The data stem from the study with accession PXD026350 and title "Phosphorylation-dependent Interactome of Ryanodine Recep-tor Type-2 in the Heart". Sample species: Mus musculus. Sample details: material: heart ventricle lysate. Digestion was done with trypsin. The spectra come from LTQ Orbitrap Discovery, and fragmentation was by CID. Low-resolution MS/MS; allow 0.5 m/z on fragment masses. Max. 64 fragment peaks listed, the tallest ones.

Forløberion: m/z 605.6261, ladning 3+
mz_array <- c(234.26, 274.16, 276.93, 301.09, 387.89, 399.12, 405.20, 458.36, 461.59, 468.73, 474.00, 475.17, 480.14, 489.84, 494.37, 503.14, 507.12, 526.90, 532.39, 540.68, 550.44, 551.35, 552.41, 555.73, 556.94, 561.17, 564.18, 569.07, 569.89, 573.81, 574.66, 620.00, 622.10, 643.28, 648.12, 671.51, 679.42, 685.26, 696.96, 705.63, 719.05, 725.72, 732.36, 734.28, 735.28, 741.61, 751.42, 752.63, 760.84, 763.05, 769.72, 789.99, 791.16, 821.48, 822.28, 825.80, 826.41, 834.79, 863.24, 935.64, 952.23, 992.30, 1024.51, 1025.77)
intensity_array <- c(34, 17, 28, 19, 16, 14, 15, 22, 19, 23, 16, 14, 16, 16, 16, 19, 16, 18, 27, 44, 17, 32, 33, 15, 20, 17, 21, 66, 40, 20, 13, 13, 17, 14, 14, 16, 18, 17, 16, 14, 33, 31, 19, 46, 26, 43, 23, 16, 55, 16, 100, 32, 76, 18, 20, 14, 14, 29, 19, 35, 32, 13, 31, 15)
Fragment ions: y2 +SK = 234.26; y8 = 952.23; y9²⁺ +Q = 540.68; y12²⁺ +C[Carbamidomethyl]GL = 705.63; y13²⁺ +G = 734.28; y14²⁺ +A = 769.72; y15²⁺ +L = 826.41; b2 +YL = 276.93; b4 +AG = 405.20; b6 +C[Carbamidomethyl]G = 622.10; b8 +LQ = 863.24; b10²⁺ +SC[Carbamidomethyl] = 555.73; b11²⁺ +Q = 620.00; b12²⁺ +M = 685.26; b13²⁺ +L = 741.61; b14²⁺ +V = 791.16; b15²⁺ +S = 834.79
Top candidate: YLAGC[Carbamidomethyl]GLQSC[Carbamidomethyl]QMLVSK (99%)
Modified residues: carbamidomethylation on C5 and carbamidomethylation on C10 | Precursor error: +2.2 ppm | Backbone bonds with an ion: 13 of 15 | From protein: Ryanodine receptor 2 (Ryr2, E9Q401) | Location: 2267-2282 | Measured neutral mass: 1813.856 Da | Order not shown by the fragments: C5-G6, S9-C10